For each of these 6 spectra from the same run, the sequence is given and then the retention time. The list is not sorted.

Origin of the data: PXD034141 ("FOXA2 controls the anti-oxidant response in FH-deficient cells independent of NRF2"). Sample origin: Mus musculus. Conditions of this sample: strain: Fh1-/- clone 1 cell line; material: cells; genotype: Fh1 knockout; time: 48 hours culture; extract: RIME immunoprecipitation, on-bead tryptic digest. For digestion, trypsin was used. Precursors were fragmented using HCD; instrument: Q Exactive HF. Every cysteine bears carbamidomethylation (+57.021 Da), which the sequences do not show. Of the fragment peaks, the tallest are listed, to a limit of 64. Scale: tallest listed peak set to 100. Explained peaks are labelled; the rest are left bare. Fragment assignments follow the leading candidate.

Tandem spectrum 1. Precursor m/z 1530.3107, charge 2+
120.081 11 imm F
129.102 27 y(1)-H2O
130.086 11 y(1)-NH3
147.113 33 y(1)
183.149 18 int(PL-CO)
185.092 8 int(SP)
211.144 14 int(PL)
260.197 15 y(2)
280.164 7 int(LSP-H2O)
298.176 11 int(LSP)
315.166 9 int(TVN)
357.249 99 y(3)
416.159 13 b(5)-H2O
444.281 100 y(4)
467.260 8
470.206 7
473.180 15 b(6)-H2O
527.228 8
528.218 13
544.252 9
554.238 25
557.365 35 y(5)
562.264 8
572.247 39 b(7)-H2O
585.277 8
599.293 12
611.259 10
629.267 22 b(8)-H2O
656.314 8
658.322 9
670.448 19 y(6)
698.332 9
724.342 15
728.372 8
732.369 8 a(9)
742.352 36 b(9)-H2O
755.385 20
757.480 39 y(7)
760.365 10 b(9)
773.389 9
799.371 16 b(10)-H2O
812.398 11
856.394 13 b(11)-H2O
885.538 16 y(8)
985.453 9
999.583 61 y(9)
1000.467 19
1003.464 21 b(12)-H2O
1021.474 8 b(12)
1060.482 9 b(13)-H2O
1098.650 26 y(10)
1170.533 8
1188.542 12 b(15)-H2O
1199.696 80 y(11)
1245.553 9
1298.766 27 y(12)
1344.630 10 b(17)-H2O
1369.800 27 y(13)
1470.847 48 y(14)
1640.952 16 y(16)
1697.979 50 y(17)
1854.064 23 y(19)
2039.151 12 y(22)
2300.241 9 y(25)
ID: GSMGTGVGLGGFGGAGVGGITAVTVNQSLLSPLK (confidence 0.99)
RT: 84.4 min

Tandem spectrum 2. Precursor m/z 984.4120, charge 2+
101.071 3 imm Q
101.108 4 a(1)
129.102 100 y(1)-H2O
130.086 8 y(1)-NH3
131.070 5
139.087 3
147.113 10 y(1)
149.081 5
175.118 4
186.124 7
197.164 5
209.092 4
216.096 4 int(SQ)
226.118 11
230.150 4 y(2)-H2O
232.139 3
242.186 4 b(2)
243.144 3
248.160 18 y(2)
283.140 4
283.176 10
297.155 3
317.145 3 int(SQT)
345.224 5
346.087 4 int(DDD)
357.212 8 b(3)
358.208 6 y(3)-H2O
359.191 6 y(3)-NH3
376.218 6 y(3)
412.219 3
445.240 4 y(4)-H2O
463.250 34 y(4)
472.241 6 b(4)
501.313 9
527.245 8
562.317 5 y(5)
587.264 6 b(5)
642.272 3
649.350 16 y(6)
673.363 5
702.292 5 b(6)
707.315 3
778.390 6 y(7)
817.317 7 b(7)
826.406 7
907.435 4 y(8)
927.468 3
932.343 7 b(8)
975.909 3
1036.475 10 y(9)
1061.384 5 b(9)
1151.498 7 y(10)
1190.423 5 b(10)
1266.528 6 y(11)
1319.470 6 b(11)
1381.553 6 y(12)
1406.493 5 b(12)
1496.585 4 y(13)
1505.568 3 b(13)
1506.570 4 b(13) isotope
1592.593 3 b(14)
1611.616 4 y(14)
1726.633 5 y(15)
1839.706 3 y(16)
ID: KLDDDDDDEEESVSQTK (confidence 0.99)
RT: 28.5 min

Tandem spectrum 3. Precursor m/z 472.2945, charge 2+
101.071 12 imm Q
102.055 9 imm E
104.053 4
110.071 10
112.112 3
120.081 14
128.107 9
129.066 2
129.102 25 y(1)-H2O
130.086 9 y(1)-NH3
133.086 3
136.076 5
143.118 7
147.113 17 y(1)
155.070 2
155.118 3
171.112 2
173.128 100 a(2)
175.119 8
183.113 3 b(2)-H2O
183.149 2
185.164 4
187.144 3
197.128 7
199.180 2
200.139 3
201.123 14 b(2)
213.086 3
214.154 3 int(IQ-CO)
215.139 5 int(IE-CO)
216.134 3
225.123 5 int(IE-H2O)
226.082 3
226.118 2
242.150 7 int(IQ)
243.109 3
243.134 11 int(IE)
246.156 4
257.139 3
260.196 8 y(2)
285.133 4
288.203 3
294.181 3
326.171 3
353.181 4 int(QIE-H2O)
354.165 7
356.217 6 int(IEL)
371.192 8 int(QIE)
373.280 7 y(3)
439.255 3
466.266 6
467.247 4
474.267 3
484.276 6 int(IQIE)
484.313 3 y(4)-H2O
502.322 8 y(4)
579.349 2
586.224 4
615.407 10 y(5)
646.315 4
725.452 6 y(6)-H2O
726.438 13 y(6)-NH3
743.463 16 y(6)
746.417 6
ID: SIQIELLK (confidence 0.99)
RT: 54.2 min

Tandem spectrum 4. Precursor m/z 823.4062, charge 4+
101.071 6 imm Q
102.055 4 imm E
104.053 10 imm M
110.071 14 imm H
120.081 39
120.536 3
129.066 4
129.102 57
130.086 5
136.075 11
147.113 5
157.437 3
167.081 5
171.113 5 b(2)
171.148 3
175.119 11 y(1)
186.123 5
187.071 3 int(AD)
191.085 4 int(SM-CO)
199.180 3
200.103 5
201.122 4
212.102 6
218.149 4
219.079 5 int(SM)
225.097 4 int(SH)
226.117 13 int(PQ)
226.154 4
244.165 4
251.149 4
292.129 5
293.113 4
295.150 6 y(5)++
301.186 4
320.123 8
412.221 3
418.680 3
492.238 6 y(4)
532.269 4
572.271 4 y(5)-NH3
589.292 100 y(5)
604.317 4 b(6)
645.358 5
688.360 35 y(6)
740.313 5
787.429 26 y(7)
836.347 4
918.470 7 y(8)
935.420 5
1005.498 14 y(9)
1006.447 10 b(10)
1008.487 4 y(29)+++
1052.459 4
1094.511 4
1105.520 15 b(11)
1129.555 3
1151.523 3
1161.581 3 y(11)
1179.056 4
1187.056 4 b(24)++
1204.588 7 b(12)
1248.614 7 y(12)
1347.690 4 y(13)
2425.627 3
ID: VAPQHASADEVVVSEAESHVSGVSMVVPSTER (confidence 0.99)
RT: 59.2 min

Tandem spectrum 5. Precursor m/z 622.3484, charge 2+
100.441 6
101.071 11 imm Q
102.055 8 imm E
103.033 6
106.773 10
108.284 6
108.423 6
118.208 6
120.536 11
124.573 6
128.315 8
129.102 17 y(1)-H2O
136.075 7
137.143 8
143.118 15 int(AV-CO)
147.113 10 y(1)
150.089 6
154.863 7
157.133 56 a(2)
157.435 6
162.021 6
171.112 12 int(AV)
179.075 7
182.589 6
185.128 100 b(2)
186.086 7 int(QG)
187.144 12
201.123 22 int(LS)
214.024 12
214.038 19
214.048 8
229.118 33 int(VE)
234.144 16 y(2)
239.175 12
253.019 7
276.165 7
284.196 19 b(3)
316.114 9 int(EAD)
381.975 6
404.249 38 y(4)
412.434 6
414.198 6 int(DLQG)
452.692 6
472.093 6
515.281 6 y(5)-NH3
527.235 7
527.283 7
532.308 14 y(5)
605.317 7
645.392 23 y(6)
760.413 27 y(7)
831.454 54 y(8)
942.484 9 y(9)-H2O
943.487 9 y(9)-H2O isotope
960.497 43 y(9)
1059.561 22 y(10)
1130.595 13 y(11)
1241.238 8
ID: IAVEADLQGLSK (confidence 0.99)
RT: 51.9 min

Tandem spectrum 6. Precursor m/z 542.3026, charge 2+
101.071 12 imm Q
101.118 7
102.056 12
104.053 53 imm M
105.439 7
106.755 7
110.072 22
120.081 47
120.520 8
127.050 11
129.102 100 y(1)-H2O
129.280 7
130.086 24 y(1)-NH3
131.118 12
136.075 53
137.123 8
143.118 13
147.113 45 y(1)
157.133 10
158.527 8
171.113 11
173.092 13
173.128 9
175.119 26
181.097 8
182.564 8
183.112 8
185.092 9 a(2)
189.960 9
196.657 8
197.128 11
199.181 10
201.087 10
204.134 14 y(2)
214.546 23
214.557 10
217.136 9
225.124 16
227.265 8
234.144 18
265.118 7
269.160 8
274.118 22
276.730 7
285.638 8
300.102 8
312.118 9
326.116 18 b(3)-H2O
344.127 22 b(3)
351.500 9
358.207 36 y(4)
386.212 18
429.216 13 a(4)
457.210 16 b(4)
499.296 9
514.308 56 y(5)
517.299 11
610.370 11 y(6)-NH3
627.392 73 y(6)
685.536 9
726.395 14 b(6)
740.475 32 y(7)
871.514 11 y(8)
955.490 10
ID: [Gln->pyro-Glu]-QTMLLRPGGK (confidence 0.99)
RT: 44.4 min